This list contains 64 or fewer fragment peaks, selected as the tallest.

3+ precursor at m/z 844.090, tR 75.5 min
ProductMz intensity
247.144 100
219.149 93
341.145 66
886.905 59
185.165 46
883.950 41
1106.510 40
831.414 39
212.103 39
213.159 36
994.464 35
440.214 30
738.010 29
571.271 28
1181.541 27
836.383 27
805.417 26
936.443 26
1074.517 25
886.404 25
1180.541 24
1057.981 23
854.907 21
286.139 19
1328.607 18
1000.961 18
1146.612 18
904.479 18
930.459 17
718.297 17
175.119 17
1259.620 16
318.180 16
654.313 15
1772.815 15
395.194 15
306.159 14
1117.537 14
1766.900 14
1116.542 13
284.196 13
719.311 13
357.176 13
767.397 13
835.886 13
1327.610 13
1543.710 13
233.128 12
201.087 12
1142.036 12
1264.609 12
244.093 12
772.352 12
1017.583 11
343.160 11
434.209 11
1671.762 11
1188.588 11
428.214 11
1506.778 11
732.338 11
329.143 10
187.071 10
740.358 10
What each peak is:
* 805.417 = y(7)
* 904.479 = y(8) +V
* 1017.583 = y(9) +L
* 1146.612 = y(10) +E
* 1506.778 = y(14)
* 1766.900 = y(16) +PY
* 883.950 = y(16)++
* 213.159 = b(2) +VL
* 284.196 = b(3) +A
* 1180.541 = b(11)-H2O
* 185.165 = a(2)
* 1181.541 = b(11)-H2O isotope
ID: VLAEMGYPYSSSVELVSFHTVSK
Assignment confidence: 90%
Calculated monoisotopic mass: 2529.2461 Da | Bond coverage: 8 of 22 | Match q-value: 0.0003 | Residues whose order the peaks leave open: V1-L2, E4-Y7, P8-Y9, S10-V13, S17-K23

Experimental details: The material is from Ectocarpus siliculosus. Experimental condition: strain: Ec32; material: histones from isolated nuclei; extract: acid-extracted histones, SDS-PAGE gel band, protease digest. The digesting enzyme was trypsin. These are HCD spectra acquired on Q Exactive HF-X.